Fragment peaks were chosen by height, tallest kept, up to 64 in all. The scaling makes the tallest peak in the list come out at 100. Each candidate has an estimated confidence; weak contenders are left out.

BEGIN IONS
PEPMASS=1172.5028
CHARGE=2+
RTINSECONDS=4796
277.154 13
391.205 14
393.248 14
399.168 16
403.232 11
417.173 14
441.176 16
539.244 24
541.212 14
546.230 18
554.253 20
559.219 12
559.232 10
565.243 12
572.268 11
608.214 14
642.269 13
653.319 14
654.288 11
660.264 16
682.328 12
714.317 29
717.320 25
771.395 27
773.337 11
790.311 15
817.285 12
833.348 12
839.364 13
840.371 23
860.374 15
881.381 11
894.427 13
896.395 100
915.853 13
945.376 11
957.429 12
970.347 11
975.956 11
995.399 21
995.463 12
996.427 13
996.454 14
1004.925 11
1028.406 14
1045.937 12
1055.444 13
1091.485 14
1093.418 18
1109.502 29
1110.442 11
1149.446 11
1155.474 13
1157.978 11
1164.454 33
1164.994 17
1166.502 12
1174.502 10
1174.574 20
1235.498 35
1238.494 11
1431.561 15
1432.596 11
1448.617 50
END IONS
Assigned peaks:
b2	277.154
b3	391.205
internal NNST	417.173
internal NYY	441.176
y5	539.244
b4	554.253
b5	717.320
y7	839.364
y8	896.395
y9	995.463
y10-18	1091.485
b8	1093.418
y10	1109.502
b9	1164.454
b10	1235.498
b12-17	1431.561
b12	1448.617
Peptide: YINYYDM(ox)NAANVGWNNSTFA
Estimated confidence: secure
Modifications: oxidation on M7
Elemental formula: C105H142N26O34S
Matched intensity: 41%
Cleavages seen: 11 of 19
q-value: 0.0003
Source protein: Macrophage migration inhibitory factor (MIF, P14174)
Position in protein: 96-115
Organism: Homo sapiens

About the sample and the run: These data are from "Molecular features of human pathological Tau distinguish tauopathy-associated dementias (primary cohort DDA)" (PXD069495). This sample is of Homo sapiens origin. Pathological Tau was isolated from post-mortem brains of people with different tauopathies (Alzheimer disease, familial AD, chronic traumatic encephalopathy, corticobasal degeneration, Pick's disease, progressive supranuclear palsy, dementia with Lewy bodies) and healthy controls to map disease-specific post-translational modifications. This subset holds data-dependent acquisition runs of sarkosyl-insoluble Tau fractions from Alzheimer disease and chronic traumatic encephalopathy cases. Recorded for this sample: material: cerebral cortex; clinical group: chronic traumatic encephalopathy; extract: sarkosyl-insoluble fraction. Proteolysis was carried out with trypsin. Data were collected on timsTOF Pro.